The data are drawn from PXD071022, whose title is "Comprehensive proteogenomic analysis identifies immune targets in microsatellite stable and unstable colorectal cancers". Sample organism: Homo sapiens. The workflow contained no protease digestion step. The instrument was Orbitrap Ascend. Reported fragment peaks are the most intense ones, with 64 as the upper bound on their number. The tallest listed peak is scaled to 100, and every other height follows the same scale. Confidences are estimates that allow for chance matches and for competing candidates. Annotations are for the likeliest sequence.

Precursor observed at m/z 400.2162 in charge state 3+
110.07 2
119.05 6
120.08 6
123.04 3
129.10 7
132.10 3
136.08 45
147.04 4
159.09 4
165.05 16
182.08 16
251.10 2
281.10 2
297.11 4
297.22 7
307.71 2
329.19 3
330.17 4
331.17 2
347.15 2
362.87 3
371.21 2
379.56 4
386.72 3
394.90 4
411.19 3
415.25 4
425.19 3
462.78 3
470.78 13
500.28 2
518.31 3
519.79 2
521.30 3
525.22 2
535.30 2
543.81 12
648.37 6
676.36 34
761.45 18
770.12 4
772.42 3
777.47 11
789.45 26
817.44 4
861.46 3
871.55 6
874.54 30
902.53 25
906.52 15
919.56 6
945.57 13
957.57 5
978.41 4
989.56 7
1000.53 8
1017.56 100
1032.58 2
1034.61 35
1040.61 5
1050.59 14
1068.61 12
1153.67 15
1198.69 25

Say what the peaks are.
1017.56 [b8], 136.08 [Y immonium], 676.36 [b5], 874.54 [a7], 789.45 [b6], 902.53 [b7], 761.45 [a6], 182.08 [y1], 1000.53 [b8-NH3], 989.56 [a8], 648.37 [a5], 330.17 [b5-NH3^2+], 297.11 [y2], 386.72 [b6-NH3^2+], 772.42 [b6-NH3], 110.07 [H immonium], 500.28 [b8-H2O^2+]

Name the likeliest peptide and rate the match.
RHRPELIDY [very strong]

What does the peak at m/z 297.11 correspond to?
The peak at m/z 297.11 is y2: the last 2 residues (DY), charge 1+.

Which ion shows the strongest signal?
The peak at m/z 1017.56 belongs to b8, i.e. the first 8 residues (RHRPELID), charge 1+.